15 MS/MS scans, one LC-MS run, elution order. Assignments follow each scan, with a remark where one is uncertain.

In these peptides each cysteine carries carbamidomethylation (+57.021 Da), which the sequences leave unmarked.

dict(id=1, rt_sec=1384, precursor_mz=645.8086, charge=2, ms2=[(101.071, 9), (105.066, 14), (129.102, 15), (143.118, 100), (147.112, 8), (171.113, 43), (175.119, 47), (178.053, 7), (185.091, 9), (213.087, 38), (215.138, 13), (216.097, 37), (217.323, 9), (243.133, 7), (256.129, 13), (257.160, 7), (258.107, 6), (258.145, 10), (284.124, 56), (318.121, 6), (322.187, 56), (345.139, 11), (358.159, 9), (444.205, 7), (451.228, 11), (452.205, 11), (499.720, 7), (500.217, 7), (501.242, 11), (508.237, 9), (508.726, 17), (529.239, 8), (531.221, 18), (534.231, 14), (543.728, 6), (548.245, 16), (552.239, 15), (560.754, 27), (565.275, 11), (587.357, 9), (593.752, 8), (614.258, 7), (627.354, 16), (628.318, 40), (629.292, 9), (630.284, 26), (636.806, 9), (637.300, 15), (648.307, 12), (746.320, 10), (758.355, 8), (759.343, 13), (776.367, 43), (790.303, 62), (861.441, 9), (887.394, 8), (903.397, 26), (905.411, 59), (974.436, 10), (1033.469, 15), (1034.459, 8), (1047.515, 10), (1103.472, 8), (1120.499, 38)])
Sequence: not identified

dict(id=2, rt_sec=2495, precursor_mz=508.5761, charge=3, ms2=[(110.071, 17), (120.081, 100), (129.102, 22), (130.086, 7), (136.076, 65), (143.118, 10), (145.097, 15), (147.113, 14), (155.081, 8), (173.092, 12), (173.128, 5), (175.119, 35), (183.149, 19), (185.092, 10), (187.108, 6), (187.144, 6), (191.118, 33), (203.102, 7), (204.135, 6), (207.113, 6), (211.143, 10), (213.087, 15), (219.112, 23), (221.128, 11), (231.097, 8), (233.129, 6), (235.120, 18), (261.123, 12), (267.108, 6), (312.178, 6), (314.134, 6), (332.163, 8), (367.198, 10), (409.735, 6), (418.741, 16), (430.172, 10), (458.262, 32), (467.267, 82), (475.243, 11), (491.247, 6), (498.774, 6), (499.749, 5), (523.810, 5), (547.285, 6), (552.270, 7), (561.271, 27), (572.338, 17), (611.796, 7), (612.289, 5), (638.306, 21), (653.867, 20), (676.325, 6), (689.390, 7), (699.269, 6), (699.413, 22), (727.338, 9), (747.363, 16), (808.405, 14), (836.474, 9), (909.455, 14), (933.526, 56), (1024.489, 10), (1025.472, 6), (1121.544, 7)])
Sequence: ATETPDTGLYYHR
Confidence in the match: 99%
Elemental formula: C67H98N18O23
Cleavages seen: 10 of 12
Specificity: one end was not made by the enzyme
Peak annotations:
ion	m/z
Imm-H	110.071
Imm-Y	136.076
a2	145.097
b2-H2O	155.081
b2	173.092
y1	175.119
y2	312.178
internal TPD	314.134
y3	475.243
y9-H2O++	552.270
y9++	561.271
y10++	611.796
y4	638.306
y11++	676.325
y6	808.405
y7	909.455
y8	1024.489
y9	1121.544

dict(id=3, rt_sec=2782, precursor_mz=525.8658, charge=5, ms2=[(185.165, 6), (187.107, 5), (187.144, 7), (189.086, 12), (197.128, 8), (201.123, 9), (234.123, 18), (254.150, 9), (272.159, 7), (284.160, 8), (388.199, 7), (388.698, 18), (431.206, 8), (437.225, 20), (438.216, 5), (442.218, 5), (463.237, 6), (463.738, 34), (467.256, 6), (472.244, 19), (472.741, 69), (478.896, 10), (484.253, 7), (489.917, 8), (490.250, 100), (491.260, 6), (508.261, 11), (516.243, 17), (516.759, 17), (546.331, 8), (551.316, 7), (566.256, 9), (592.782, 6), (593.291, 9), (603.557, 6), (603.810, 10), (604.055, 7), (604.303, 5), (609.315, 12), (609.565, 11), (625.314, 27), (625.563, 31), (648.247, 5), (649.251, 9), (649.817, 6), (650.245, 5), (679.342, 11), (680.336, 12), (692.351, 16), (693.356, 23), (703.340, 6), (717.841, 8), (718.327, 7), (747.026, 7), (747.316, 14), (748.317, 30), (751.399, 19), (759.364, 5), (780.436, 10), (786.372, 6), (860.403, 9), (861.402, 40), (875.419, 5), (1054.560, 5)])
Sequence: none found

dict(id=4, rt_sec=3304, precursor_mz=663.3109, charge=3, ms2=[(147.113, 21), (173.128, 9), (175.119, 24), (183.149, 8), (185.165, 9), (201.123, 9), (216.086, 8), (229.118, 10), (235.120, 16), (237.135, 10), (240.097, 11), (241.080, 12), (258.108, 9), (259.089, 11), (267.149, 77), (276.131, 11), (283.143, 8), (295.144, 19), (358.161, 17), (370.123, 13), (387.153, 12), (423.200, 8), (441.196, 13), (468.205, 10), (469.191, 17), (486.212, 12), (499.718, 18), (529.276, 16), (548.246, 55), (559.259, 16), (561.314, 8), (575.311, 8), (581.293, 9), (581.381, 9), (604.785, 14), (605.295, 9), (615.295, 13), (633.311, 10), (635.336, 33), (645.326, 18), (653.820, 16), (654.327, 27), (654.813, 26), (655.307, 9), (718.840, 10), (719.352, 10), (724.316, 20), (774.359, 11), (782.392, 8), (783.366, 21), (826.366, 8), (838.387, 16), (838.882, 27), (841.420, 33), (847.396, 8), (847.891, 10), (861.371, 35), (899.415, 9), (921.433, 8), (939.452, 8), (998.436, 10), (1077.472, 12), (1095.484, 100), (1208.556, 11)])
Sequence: FFQEEVIPHHTEW(diox)EK
Confidence in the match: 80%
Peak annotations:
ion	m/z
y1	147.113
internal EV-CO	201.123
internal EV	229.118
internal PH	235.120
internal QE-H2O	240.097
internal QE	258.108
a2	267.149
b2	295.144
internal EEV	358.161
internal QEE	387.153
b3	423.200
y7++	499.718
y8++	548.246
y9++	604.785
y10-H2O++	645.326
y10++	654.327
y11++	718.840
y5	724.316
y12-H2O++	774.359
y12++	783.366
y13-H2O++	838.387
y13-NH3++	838.882
y13++	847.396
b13-H2O++	847.891
y6	861.371
y7	998.436
y8-H2O	1077.472
y8	1095.484
y9	1208.556

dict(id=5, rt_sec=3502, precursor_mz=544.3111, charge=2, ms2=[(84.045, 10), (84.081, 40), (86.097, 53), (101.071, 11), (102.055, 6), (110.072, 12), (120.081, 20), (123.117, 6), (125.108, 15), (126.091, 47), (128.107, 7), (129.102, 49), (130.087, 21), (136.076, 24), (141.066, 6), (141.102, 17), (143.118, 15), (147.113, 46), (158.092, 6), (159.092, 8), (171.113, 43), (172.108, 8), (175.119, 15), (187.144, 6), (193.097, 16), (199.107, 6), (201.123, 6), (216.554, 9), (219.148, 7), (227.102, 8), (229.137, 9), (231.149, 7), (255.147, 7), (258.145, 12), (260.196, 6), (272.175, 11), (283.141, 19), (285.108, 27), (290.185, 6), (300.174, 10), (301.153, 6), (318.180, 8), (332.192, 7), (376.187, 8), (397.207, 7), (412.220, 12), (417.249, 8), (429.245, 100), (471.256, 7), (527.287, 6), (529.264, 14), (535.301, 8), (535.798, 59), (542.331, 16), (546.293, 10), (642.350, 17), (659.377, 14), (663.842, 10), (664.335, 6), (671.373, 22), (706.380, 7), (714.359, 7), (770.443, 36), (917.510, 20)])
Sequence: (ac)-KFVEIPGQK
Confidence in the match: 90%
Elemental formula: C51H82N12O14
Cleavages seen: 7 of 8
Peak annotations:
ion	m/z
Imm-E-H2O	84.045
Imm-K-NH3	84.081
Imm-L/I	86.097
Imm-Q	101.071
Imm-E	102.055
Imm-F	120.081
y1-H2O	129.102
y1-NH3	130.087
a1	143.118
y1	147.113
b1	171.113
y2-NH3	258.145
internal PGQ	283.141
a2	290.185
b2-H2O	300.174
b2-NH3	301.153
b2	318.180
y3	332.192
internal FVE	376.187
internal EIPG	397.207
y4-NH3	412.220
b3	417.249
y4	429.245
b8++	471.256
b4-NH3	529.264
precursor-H2O++	535.301
precursor-NH3++	535.798
y5	542.331
b4	546.293
b5-NH3	642.350
b5	659.377
y6	671.373
y7	770.443
y8	917.510

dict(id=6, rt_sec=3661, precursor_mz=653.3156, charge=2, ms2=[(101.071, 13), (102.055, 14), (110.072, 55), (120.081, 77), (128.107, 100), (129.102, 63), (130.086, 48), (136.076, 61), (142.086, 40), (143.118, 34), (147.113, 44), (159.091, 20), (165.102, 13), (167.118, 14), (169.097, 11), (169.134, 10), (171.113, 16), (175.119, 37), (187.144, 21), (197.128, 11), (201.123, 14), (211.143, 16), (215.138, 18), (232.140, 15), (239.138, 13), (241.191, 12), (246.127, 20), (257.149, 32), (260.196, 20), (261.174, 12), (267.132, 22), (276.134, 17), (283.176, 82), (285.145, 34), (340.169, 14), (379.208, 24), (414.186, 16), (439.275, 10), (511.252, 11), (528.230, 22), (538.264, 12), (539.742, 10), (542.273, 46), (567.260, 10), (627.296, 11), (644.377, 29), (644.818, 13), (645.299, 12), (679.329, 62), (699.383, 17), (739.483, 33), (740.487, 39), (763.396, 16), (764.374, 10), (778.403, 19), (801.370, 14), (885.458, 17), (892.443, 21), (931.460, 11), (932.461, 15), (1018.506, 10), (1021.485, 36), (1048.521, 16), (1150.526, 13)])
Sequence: (ac)-LEENVHYFGR
Confidence in the match: 90%
Elemental formula: C59H84N16O18
Cleavages seen: 9 of 9
Peak annotations:
ion	m/z
Imm-E	102.055
Imm-H	110.072
Imm-F	120.081
a1	128.107
Imm-Y	136.076
y1	175.119
y2	232.140
a2	257.149
b2-H2O	267.132
b2	285.145
y5++	340.169
y3	379.208
b3	414.186
y8++	511.252
b4	528.230
y4	542.273
y9-NH3++	567.260
b5	627.296
y5	679.329
y6	778.403
y7	892.443
y8	1021.485
y9	1150.526

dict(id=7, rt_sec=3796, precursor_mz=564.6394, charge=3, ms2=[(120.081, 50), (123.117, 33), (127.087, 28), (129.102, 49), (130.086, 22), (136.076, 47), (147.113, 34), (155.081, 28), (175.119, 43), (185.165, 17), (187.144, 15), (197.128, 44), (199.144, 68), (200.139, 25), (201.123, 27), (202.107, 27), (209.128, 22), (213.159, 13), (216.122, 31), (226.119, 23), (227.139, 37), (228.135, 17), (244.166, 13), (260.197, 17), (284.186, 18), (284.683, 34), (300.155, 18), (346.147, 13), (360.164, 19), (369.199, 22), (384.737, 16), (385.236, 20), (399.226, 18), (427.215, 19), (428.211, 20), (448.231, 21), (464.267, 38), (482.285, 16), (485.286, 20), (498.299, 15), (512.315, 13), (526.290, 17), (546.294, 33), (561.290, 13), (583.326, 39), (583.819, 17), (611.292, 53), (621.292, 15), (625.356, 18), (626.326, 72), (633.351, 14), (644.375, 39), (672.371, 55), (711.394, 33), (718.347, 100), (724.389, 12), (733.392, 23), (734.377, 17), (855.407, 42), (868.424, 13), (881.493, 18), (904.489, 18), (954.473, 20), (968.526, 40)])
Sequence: (+26)-VTAEVVLVHPGGGSTSR
Confidence in the match: 70%
Peak annotations:
ion	m/z
y1	175.119
a2	199.144
b2-H2O	209.128
b2	227.139
internal AEV	300.155
a4	399.226
b4	427.215
y9++	428.211
b5	526.290
y12++	583.819
y7	621.292
b6	625.356
y13++	633.351
y8	718.347
y15-H2O++	724.389
y15++	733.392
y9	855.407
y10	954.473

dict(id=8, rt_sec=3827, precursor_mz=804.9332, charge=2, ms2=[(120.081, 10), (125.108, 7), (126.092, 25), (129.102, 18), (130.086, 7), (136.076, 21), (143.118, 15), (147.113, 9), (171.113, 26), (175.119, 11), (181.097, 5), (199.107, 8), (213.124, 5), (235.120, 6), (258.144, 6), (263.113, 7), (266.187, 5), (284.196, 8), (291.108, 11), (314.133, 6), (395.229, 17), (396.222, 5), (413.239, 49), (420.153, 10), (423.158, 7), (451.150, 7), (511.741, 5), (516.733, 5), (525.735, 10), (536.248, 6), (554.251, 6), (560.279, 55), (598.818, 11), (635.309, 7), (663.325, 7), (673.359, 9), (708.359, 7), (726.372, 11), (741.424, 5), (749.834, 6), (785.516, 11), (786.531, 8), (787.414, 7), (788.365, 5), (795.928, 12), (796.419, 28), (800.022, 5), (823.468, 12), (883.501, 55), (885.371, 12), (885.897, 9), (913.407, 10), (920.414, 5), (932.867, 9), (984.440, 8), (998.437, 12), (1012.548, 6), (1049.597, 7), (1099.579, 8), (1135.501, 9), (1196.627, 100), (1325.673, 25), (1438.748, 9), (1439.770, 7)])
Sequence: (ac)-KLEPSEPLLPGGSSR
Confidence in the match: 90%
Elemental formula: C70H117N19O24
Cleavages seen: 9 of 14
Peak annotations:
ion	m/z
a1	143.118
b1	171.113
y1	175.119
b2-H2O	266.187
b2	284.196
internal EPS	314.133
b3-H2O	395.229
b3	413.239
y6	560.279
y12++	598.818
y7	673.359
b6-H2O	708.359
b6	726.372
precursor-H2O++	795.928
precursor-NH3++	796.419
y9	883.501
y10	1012.548
b9	1049.597
y11	1099.579
y12	1196.627
y13	1325.673
y14	1438.748

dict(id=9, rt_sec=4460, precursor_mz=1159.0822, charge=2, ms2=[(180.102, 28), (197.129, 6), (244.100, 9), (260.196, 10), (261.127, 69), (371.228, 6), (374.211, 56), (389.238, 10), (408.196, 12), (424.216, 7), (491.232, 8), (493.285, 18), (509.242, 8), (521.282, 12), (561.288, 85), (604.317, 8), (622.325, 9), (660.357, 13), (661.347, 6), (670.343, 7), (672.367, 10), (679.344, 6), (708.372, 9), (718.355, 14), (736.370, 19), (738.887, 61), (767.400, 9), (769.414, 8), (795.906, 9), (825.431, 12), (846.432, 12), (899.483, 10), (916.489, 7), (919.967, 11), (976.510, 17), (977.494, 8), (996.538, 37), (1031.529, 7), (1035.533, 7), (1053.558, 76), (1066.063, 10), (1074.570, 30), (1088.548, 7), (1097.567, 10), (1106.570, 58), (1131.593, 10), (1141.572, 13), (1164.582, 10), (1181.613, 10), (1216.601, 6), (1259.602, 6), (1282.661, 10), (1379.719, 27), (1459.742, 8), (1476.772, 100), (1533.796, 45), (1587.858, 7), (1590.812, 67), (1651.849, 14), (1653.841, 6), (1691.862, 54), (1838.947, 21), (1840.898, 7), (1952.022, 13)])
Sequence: no peptide assigned

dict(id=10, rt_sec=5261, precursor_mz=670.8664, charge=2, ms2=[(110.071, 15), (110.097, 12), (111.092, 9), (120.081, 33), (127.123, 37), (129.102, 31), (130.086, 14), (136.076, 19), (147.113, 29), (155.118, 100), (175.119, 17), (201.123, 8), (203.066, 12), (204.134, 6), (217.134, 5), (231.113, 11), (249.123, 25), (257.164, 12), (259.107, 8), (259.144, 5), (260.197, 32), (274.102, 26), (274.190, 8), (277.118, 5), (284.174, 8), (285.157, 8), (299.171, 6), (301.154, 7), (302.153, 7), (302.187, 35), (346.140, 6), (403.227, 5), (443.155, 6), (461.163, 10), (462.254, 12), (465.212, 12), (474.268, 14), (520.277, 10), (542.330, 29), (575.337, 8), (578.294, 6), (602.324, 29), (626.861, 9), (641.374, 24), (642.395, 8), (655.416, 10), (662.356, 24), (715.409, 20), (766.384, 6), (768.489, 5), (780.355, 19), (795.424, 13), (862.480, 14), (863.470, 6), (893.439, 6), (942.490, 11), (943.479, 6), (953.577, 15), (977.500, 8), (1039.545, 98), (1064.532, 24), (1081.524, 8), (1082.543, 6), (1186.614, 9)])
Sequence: (+26)-KFPFGYISDLK
Confidence in the match: 90%
Cleavages seen: 8 of 10
Peak annotations:
ion	m/z
Imm-F	120.081
a1	127.123
y1-H2O	129.102
y1-NH3	130.086
Imm-Y	136.076
y1	147.113
b1	155.118
internal IS	201.123
internal SD	203.066
y2	260.197
a2	274.190
b2-H2O	284.174
b2-NH3	285.157
b2	302.187
y4	462.254
internal PFGY	465.212
y9++	520.277
y5	575.337
internal PFGYI	578.294
precursor-NH3++	662.356
b6	766.384
y7	795.424
y8	942.490
y9	1039.545
b9	1081.524
y10	1186.614

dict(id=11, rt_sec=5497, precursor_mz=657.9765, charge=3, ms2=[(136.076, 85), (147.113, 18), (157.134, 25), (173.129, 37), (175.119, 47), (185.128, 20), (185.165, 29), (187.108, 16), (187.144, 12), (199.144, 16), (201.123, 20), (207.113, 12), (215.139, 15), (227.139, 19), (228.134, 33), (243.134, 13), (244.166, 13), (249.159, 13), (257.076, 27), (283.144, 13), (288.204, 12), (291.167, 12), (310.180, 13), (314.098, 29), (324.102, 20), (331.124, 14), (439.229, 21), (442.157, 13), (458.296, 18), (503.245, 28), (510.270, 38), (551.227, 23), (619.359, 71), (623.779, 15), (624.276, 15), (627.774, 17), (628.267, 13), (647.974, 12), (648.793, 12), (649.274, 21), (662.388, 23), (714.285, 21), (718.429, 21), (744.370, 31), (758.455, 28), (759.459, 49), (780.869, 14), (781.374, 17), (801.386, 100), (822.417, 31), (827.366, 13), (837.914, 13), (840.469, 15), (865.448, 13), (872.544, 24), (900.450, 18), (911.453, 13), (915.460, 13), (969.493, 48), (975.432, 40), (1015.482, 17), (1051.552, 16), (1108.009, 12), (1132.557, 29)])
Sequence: YCVQYLEDVGSFAYTR selected as M+1
Confidence in the match: 90%
Elemental formula: C89H127N21O28S
Cleavages seen: 11 of 15
Peak annotations:
ion	m/z
Imm-Y	136.076
y1	175.119
b2	324.102
y3	439.229
y4	510.270
b4	551.227
b5	714.285
y6	744.370
y7	801.386
b6	827.366
y8	900.450
y9	1015.482

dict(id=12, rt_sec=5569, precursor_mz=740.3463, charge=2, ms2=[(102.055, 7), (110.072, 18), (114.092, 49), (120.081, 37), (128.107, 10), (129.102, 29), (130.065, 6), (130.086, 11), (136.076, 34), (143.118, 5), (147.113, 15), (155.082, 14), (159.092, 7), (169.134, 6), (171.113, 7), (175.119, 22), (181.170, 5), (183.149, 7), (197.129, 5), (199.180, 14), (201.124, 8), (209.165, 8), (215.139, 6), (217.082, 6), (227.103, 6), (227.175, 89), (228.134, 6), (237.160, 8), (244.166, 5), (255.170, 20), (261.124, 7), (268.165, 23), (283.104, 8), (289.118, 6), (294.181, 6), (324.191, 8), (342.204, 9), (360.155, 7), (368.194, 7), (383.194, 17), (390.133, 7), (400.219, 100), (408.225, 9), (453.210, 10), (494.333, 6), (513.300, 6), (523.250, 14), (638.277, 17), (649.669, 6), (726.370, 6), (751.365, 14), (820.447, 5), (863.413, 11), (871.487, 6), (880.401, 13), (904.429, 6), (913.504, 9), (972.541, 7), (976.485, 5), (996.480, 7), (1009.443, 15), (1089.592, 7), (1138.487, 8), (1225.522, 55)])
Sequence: (ac)-VLSEEEIDDNFK
Confidence in the match: 75%
Peak annotations:
ion	m/z
Imm-E	102.055
a1	114.092
Imm-F	120.081
y1-H2O	129.102
y1-NH3	130.086
y1	147.113
internal LS	201.124
internal SE	217.082
a2	227.175
b2-H2O	237.160
b2	255.170
y2	294.181
b3-H2O	324.191
b3	342.204
y3	408.225
y4	523.250
y5	638.277
y6	751.365
y7	880.401
y8	1009.443
y9	1138.487
y10	1225.522

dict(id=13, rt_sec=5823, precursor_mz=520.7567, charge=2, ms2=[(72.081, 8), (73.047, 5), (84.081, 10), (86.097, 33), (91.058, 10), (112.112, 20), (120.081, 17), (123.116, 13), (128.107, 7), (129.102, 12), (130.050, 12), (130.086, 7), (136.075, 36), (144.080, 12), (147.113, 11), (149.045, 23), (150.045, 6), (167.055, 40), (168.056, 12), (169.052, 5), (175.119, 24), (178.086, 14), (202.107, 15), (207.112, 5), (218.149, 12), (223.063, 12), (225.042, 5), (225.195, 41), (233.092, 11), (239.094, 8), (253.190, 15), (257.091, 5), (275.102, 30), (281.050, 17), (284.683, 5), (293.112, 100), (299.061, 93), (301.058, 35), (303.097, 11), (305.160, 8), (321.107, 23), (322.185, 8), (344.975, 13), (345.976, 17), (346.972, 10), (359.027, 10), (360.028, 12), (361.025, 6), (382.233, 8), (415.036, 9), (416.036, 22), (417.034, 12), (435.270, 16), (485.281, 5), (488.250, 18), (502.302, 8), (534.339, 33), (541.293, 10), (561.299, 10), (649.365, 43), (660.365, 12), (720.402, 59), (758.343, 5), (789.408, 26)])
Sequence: (ac)-DYADVLFR
Confidence in the match: 65%
Peak annotations:
ion	m/z
Imm-V	72.081
Imm-L/I	86.097
Imm-F	120.081
a1	130.050
Imm-Y	136.075
y1	175.119
a2	293.112
b2-H2O	303.097
y2-NH3	305.160
b2	321.107
y2	322.185
y3	435.270
y4	534.339
y5	649.365
y6	720.402

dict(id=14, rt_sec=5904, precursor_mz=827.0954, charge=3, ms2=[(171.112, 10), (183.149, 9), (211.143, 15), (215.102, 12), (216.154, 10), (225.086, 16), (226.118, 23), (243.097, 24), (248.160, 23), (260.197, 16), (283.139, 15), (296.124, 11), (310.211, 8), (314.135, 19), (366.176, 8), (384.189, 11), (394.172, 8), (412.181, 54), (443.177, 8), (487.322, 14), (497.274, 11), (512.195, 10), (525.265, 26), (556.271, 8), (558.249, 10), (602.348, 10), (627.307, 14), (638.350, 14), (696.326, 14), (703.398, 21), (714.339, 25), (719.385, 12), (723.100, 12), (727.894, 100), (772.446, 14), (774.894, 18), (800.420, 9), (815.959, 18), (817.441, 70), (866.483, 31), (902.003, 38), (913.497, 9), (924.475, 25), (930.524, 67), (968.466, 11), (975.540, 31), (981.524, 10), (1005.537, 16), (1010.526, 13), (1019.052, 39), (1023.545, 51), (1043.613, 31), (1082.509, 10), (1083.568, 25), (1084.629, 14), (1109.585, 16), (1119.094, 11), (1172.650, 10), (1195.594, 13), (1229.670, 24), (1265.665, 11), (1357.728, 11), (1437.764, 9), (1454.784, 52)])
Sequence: (ac)-EAAESFATSPLSYRPVAIALDTK
Confidence in the match: 30%
Peak annotations:
ion	m/z
a2	215.102
b2-H2O	225.086
b2	243.097
y2	248.160
b3-H2O	296.124
b3	314.135
b4	443.177
b5-H2O	512.195
y14++	772.446
y15++	815.959
y16++	866.483
y17++	902.003
y18++	975.540
y19++	1019.052
y20++	1083.568
y21++	1119.094

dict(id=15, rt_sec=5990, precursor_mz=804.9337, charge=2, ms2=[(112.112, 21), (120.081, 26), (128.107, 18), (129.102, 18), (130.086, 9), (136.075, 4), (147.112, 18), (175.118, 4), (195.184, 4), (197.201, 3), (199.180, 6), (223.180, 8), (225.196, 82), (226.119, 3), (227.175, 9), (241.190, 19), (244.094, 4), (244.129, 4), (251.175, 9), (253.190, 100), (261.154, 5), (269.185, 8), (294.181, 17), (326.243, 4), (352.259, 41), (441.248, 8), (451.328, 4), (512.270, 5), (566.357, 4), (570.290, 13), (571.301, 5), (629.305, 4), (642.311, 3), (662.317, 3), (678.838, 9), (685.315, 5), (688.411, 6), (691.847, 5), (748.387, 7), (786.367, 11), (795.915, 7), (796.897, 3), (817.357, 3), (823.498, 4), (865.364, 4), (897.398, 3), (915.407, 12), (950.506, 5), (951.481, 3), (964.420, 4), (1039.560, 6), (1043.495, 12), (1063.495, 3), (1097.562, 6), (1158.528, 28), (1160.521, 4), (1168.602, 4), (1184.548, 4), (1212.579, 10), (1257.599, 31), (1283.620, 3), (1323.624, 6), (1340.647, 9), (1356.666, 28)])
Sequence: (+26)-LLVVDKETDEFFK
Confidence in the match: 70%
Peak annotations:
ion	m/z
a1	112.112
Imm-F	120.081
y1-H2O	129.102
y1-NH3	130.086
y1	147.112
a2	225.196
internal DK	244.129
b2	253.190
y2	294.181
b3	352.259
y3	441.248
b4	451.328
b5	566.357
y4	570.290
y10++	629.305
y11++	678.838
y5	685.315
y6	786.367
precursor-H2O++	795.915
b7	823.498
y7-H2O	897.398
y7	915.407
b9	1039.560
y8	1043.495
y9	1158.528
b10	1168.602
y10	1257.599
y11	1356.666

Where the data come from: This sample is of Mus musculus origin. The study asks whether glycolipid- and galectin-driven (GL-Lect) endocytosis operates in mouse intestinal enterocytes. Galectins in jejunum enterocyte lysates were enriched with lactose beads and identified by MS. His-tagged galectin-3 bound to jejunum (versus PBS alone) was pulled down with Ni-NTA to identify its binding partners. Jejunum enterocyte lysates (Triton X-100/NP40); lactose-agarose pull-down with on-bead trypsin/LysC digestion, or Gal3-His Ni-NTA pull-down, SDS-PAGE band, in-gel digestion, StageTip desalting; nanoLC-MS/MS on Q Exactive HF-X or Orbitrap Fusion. Sample conditions: strain: C57BL/6; material: jejunum enterocytes. The peptides result from digestion with trypsin. Fragmentation type: HCD.